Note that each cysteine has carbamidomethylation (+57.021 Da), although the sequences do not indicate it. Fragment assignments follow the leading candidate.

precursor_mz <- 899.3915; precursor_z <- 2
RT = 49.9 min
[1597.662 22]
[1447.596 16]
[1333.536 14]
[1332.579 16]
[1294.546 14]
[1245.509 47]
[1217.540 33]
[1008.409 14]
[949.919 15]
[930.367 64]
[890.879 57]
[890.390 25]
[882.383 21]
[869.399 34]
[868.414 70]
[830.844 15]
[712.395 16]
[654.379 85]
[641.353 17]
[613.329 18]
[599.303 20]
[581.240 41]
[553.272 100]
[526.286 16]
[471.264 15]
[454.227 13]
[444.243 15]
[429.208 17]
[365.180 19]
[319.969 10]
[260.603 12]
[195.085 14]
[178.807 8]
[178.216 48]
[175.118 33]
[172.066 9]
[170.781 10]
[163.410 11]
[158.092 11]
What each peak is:
- y(1) +R, 175.118
- y(5), 553.272
- y(8) +SLD, 868.414
- y(11) +SFD, 1217.540
- y(12) +D, 1332.579
- y(13) +D, 1447.596
- b(2) +HG, 195.085
- b(5) +RDD, 581.240
- b(8) +SFD, 930.367
- b(11) +SLD, 1245.509
- y(1)-NH3, 158.092
- prec-H2O²⁺, 890.390
- prec-NH3²⁺, 890.879
Assignment: HGRDDSFDSLDSFGSR, 0.90
Modifications: none
Molecular formula: C74H108N24O29
Monoisotopic mass: 1796.7714 Da
Precursor mass error: -1.6 ppm
Intensity explained: 51%
Backbone bonds with an ion: 7 of 15
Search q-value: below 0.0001
Species: Homo sapiens
Precursor neutral mass: 1796.768 Da

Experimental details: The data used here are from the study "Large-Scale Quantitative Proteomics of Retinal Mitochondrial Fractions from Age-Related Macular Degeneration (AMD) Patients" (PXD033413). The sample was obtained from Homo sapiens. Experimental condition: material: retinal pigment epithelium, organelle-enriched fraction; clinical group: no AMD (Minnesota Grading System stage 1). Proteins were digested with trypsin. Mass spectrometer used: Orbitrap Fusion Lumos.